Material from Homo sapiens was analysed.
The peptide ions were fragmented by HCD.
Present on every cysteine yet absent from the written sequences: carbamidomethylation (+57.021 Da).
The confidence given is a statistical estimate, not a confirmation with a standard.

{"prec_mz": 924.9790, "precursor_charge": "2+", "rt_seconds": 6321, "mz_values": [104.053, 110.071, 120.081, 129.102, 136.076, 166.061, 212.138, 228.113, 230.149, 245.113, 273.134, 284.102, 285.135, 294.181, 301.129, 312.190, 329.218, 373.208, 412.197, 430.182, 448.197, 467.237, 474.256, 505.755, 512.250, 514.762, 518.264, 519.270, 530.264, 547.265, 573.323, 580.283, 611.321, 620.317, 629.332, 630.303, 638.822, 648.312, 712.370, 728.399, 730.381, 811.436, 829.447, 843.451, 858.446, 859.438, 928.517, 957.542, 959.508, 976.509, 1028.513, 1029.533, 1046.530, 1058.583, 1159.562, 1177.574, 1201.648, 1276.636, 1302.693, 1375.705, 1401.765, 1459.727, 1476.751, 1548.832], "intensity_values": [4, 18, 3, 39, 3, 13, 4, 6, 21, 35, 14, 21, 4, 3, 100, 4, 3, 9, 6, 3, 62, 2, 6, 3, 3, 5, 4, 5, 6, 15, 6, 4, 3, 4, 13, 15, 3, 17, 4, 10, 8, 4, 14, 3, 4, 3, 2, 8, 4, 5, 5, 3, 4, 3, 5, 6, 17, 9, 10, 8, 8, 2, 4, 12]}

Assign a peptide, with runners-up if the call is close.
* YHFVTPLTSMVVTKPE (confident)

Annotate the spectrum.
b_2 (301.13), b_3 (448.20), y_2 (245.11), internal TK (230.15), imm(H) (110.07), b_5 (648.31), y_11 (1201.65), b_4 (547.27), b_5-H2O (630.30), a_2 (273.13), internal PLTSMV (629.33), y_14 (1548.83), y_12 (1302.69), b_11 (1276.64), y_3 (373.21), b_12 (1375.71), y_13 (1401.77), b_10 (1177.57), y_5 (573.32), internal PLTSM (530.26), y_4 (474.26), b_9-H2O (1028.51), b_9-H2O^2 (514.76), a_4 (519.27), b_10-H2O (1159.56), imm(M) (104.05), internal TPL (312.19), b_13 (1476.75), b_9 (1046.53), a_5 (620.32), internal HF (285.14), internal TK-H2O (212.14), b_7 (858.45), b_10-H2O^2 (580.28), b_11^2 (638.82), imm(Y) (136.08), internal VTK (329.22), imm(F) (120.08), y_15^2 (843.45), internal TPL-H2O (294.18), b_3-H2O (430.18)

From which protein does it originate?
Inter-alpha-trypsin inhibitor heavy chain H3 (ITIH3, Q06033), residues 592 to 607.

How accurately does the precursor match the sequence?
Using the theoretical m/z of 924.9819, one obtains an error of -3.1 ppm.